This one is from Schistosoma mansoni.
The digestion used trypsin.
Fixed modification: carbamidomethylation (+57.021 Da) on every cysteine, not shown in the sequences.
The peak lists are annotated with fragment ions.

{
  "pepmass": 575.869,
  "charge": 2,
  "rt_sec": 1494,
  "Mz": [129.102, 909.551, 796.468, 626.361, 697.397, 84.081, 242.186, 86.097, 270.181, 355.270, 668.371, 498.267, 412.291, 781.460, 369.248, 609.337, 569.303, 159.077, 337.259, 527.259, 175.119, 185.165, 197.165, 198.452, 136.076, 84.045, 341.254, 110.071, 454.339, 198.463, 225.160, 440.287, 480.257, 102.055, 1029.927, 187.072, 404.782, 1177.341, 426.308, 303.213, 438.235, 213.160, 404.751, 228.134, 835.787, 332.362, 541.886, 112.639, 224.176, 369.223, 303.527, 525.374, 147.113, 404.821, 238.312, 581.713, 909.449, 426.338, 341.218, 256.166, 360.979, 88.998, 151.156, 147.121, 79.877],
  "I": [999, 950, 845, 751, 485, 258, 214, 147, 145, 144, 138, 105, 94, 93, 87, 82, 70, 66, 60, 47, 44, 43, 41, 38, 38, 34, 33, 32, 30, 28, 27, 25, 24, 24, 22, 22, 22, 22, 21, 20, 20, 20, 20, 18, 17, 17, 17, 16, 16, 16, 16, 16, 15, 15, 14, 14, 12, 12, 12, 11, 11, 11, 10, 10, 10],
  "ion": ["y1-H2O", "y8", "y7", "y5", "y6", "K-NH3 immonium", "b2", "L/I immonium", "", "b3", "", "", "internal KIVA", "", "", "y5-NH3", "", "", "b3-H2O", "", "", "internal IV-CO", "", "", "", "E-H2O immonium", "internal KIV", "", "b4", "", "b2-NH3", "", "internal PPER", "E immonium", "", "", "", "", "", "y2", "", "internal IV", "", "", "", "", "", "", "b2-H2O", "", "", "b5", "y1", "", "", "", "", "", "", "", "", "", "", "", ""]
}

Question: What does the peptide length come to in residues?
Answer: The peptide is 10 residues long.

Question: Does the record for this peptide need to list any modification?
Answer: No modifications to list.

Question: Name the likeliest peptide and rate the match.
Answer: IKIVAPPERK
Confidence: 99%

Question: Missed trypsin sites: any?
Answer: Yes; the enzyme missed 2, after K2 and R9.

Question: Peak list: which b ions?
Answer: b2, b3, b4 and b5.

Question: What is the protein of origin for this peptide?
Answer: Actin-1 (P53470), residues 328 to 337 (not unique: other genes encoding it, 4).

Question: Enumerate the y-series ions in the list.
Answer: y1, y2, y5, y6, y7 and y8.